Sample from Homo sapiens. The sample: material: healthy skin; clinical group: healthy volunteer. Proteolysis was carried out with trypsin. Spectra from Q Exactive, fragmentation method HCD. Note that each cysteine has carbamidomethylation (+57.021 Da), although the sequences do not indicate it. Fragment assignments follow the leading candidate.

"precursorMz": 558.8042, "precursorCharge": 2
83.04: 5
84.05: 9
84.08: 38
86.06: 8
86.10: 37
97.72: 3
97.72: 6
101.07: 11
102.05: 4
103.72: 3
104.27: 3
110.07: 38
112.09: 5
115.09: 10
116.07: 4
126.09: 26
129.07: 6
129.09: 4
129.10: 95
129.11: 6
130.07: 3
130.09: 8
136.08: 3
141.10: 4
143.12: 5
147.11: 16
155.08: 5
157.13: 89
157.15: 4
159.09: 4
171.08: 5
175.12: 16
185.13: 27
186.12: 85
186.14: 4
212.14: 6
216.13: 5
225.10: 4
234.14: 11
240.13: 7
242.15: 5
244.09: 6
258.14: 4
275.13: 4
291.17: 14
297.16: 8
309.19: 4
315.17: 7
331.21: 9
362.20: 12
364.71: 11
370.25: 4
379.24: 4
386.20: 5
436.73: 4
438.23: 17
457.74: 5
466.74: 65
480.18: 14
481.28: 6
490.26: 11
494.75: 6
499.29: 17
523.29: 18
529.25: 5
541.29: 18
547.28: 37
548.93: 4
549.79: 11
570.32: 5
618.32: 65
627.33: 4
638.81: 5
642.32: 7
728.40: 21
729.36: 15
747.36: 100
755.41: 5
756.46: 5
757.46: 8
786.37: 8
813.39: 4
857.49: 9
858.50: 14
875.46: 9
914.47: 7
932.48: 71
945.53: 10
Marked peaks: Imm-E-H2O = 84.05, Imm-K-NH3 = 84.08, Imm-L/I = 86.10, int AG-CO = 101.07, Imm-E = 102.05, int AG = 129.07, y1-H2O = 129.10, y1-NH3 = 130.09, y1 = 147.11, a2 = 157.13, b2 = 185.13, int GK = 186.12, y2-H2O = 216.13, y2 = 234.14, int KE-H2O = 240.13, b3 = 242.15, int KE = 258.14, y3 = 291.17, int GKE-H2O = 297.16, int GKE = 315.17, y4 = 362.20, b4 = 370.25, int GKEA = 386.20, y10 2+ = 438.23, y11-H2O 2+ = 457.74, y11 2+ = 466.74, b5-H2O = 481.28, y6 = 490.26, b5 = 499.29, y12 2+ = 523.29, y7 = 547.28, parent-H2O 2+ = 549.79, b6 = 570.32, y8 = 618.32, y9-H2O = 729.36, y9 = 747.36, b9 = 755.41, y10 = 875.46, y11-H2O = 914.47, y11 = 932.48
Putative peptide: AIGKEAGGAAGSK [99%]
Modifications: none | Theoretical neutral mass: 1115.5935 Da | Backbone bonds with an ion: 11 of 12 | Source protein: Dermokine (DMKN, Q6E0U4) | Protein's organism: Homo sapiens | Neutral mass: 1115.594 Da | Residues whose order the peaks leave open: G8-A9